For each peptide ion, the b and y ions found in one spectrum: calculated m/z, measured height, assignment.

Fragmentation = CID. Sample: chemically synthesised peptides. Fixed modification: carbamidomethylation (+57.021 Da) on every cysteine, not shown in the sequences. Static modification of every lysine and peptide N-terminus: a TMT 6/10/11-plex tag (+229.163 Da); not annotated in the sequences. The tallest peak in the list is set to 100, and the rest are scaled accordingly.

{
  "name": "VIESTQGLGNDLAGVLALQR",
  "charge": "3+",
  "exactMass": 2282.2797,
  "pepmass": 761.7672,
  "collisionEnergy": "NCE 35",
  "mzs": [487.2987, 600.3828, 827.5098, 416.2616, 756.4727, 699.4512, 1057.6091, 887.5035, 303.1775, 940.5938, 571.3653, 442.3227, 944.5250, 329.2386, 613.8462, 658.3973, 978.0314, 1055.6207, 1226.6852, 470.8005, 670.3882, 1114.6306, 1343.7004, 585.3355, 921.4894, 1169.6637, 1228.6735, 528.3140, 698.8990, 813.4521, 414.2585, 1456.7845, 1527.8217, 1683.9115],
  "intensities": [100, 88, 44, 41, 39, 36, 29, 20, 19, 18, 16, 15, 15, 10, 10, 10, 9, 9, 8, 6, 6, 6, 6, 5, 5, 5, 5, 4, 4, 4, 3, 3, 3, 1],
  "annotation": ["y4", "y5", "y8", "y3", "y7", "y6", "b8", "b6", "y2", "y9", "b3", "b2", "b7", "b1", "y12^2+", "b4", "y19^2+", "y10", "y12", "y9^2+", "y13^2+", "b9", "b11", "y11^2+", "y18^2+", "y11", "b10", "y10^2+", "y14^2+", "y16^2+", "y8^2+", "b12", "b13", "b15"]
}

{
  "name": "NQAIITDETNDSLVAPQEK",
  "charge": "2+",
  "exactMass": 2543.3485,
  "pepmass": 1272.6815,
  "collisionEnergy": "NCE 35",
  "mzs": [730.4297, 801.4668, 1100.6512, 1814.9333, 1444.7117, 985.5516, 1743.8962, 656.3929, 769.4769, 1559.8114, 543.3088, 900.5352, 1775.8861, 1644.8278, 1114.5941, 1215.6782, 1888.9701, 1329.6848, 472.2717, 1430.7688, 1531.7438, 505.3183, 870.5247, 1013.6193, 1674.8384, 376.2757, 633.3769],
  "intensities": [100, 58, 45, 43, 41, 40, 38, 29, 25, 18, 17, 17, 16, 14, 13, 12, 12, 11, 9, 9, 8, 7, 7, 7, 6, 5, 3],
  "annotation": ["y4", "y5", "y8", "b15", "b11", "b7", "b14", "b4", "b5", "y12", "b3", "y6", "y14", "b13", "b8", "y9", "y15", "b10", "b2", "y11", "b12", "y2", "b6", "y7", "y13", "y1", "y3"]
}

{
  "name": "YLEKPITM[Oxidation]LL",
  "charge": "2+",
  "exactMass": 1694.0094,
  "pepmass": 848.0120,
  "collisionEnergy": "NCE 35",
  "mzs": [782.4647, 725.9226, 652.4049, 992.6181, 635.3602, 601.8811, 703.4059, 1060.6638, 506.3176, 1202.7549, 1302.7904, 393.2336, 1189.7064, 1450.8380, 1303.8026, 392.2214, 545.3391, 595.3568, 606.3531, 651.8989, 1089.6709, 493.2690],
  "intensities": [100, 57, 45, 35, 33, 31, 31, 18, 14, 14, 14, 12, 8, 8, 6, 4, 4, 4, 4, 4, 4, 2],
  "annotation": ["b9^2+", "b8^2+", "b7^2+", "b4", "b3", "b6^2+", "y6", "y7", "b2", "b6", "y9", "b1", "y8", "b8", "b7", "y3", "b5^2+", "y8^2+", "y5", "y9^2+", "b5", "y4"]
}